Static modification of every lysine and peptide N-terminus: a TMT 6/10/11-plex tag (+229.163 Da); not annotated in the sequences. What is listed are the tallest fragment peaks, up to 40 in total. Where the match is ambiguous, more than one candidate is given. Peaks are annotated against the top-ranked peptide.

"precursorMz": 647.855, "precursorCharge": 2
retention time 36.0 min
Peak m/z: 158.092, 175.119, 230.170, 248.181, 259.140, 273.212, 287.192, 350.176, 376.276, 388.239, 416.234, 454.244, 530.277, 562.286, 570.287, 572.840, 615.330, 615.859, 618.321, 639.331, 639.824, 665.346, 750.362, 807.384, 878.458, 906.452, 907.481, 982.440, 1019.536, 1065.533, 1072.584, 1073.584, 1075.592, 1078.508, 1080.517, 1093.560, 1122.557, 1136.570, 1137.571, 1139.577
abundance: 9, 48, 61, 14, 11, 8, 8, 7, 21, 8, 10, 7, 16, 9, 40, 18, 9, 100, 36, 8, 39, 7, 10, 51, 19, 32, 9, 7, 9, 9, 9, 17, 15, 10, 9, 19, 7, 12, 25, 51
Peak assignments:
y(1) +R: 175.119
b(1) +G: 287.192
b(2) +E: 416.234
b(3) +N: 530.277
b(5) +YG: 750.362
b(6) +G: 807.384
b(7) +V: 906.452
b(8) +L: 1019.536
y(1)-NH3: 158.092
y(2)-NH3: 259.140
a(2): 388.239
a(7): 878.458
intact tag: 230.170
Hits:
#1 GENYGGVLTR | 0.90
Calculated mass: 1293.6880 Da | Share of listed intensity explained: 36% | Bonds covered: 8 of 9 | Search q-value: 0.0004 | Measured neutral mass: 1293.695 Da | Residues whose order the peaks leave open: Y4-G5

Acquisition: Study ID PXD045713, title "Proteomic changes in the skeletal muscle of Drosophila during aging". Organism: Drosophila melanogaster. Protease used: trypsin. The mass spectrometer used was Orbitrap Fusion, with HCD as the fragmentation method.